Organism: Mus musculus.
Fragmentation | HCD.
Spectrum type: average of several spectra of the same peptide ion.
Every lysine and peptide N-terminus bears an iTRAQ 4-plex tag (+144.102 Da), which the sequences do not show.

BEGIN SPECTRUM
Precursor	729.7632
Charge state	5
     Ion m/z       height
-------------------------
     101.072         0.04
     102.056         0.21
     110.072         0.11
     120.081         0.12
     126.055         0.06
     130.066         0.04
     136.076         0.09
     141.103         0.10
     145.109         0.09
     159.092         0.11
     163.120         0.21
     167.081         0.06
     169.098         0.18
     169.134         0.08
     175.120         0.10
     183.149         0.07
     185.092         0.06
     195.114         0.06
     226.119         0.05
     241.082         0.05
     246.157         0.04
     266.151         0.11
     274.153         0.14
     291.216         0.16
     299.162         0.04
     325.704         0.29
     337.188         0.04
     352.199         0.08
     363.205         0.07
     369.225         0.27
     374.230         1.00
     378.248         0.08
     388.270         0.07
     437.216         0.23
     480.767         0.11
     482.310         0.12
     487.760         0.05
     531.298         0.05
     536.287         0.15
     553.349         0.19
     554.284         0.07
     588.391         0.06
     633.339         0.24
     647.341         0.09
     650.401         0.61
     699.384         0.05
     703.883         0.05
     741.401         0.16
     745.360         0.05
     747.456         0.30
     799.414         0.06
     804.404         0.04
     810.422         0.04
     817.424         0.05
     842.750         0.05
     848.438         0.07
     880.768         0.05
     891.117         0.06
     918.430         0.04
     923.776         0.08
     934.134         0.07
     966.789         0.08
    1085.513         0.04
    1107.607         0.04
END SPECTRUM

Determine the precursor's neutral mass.
3643.780 Da = 5 × (m/z − 1.00728).

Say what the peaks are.
101.072,immonium Q
102.056,immonium E
110.072,immonium H
136.076,immonium Y
141.103,int. PA-CO
145.109,cleaved tag
167.081,int. PS-H2O
169.098,int. PA
175.120,y1
185.092,int. PS
195.114,int. PP
246.157,a1
266.151,int. PPA
274.153,b1
325.704,y6(2+)
352.199,y3-NH3
369.225,y3
374.230,y7(2+)
437.216,b2
482.310,y4
553.349,y5
633.339,b4
650.401,y6
741.401,b12-H3PO4(2+)
747.456,y7
799.414,b6-H2O
804.404,b19(3+)
817.424,b6
842.750,b20(3+)
880.768,b21(3+)
923.776,b22(3+)
966.789,b23(3+)

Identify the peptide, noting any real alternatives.
EYPVPSLPTRQS(ph)PLQNHLEDNEEPPALPPR
Probability: 90%
Also possible: EYPVPSLPT(ph)RQSPLQNHLEDNEEPPALPPR (confidence 5%)
Localization is not certain.

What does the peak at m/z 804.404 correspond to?
Peak m/z 804.404 -> b19(3+): the first 19 residues (EYPVPSLPTRQSPLQNHLE), charge 3+.

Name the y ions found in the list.
y1, y3, y4, y5, y6 and y7.

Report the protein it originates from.
Hematopoietic lineage cell-specific protein (Hcls1, P49710), residues 322 to 351.